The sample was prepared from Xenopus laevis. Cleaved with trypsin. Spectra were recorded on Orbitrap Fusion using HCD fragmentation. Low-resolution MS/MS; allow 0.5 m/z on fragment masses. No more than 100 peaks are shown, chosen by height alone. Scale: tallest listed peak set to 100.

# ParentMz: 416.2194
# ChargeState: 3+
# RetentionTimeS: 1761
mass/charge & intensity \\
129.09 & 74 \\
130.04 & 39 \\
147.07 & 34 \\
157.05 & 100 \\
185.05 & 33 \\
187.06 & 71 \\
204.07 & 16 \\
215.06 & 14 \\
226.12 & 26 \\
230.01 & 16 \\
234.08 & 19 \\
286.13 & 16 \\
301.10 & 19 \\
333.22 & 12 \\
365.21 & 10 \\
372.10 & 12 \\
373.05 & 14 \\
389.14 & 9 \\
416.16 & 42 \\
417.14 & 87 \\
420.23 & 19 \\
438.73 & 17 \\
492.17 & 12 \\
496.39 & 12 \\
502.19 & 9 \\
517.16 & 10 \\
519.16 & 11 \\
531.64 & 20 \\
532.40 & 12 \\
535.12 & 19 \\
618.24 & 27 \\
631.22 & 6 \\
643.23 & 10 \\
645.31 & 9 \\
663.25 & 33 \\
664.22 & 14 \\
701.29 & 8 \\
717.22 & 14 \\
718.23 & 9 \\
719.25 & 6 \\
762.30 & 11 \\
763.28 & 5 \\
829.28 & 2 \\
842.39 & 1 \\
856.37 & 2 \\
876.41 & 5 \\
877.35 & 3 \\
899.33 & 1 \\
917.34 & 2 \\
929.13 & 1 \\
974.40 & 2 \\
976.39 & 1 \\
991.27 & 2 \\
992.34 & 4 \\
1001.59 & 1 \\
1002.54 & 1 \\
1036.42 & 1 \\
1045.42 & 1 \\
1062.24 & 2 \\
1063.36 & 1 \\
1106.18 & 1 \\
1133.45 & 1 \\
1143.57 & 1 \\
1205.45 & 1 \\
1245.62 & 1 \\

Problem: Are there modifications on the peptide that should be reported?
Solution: None.

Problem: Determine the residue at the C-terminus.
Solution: K, that is, lysine.

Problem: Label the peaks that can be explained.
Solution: y1 = 147.07; y2 = 234.08; y3 = 420.23; y4 = 535.12; y5 = 663.25; y6 = 762.30; y7 = 876.41; y7++ = 438.73; y8 = 991.27; y8++ = 496.39; y9++ = 531.64; b2 = 185.05; y1-H2O = 129.09; y4-H2O = 517.16; y5-H2O = 645.31; y8-NH3 = 974.40; a2 = 157.05; y5 M+1 = 664.22; y6 M+1 = 763.28; y7 M+1 = 877.35

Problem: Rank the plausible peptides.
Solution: AIADNVKDWSK
How sure: very high

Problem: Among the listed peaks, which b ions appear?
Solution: b2.

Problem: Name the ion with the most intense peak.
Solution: m/z 157.05 is due to a2, that is, the first 2 residues (AI), charge 1+, minus CO.